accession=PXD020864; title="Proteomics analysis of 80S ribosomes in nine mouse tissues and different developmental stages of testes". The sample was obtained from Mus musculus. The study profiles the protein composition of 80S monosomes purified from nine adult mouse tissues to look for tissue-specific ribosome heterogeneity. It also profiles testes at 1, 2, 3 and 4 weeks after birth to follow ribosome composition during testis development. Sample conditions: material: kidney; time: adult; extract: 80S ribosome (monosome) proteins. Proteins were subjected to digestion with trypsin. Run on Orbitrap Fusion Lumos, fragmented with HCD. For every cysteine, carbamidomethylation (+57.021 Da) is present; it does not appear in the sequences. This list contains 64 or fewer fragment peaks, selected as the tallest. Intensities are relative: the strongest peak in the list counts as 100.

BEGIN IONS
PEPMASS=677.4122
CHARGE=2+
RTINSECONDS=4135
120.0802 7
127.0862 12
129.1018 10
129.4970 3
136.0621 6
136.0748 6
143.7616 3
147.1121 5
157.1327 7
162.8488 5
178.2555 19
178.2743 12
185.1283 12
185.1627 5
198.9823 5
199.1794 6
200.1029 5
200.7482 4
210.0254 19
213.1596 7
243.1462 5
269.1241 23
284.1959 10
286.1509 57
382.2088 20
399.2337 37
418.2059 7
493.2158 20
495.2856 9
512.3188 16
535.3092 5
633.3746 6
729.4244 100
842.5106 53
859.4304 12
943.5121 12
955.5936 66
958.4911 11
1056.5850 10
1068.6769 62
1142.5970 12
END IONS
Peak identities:
b2-NH3 269.1241
GLI internal 284.1959
b2 286.1509
b3-NH3 382.2088
b3 399.2337
b4 512.3188
y7 729.4244
y8 842.5106
y9 955.5936
y10 1068.6769
Call: NK[+43.0058]LILPGLISSR
Confidence in the match: less likely, 30%
Competing matches: [+43.0058]-NKLILPGLISSR [less likely, 10%]
Observed mass: 1352.810 Da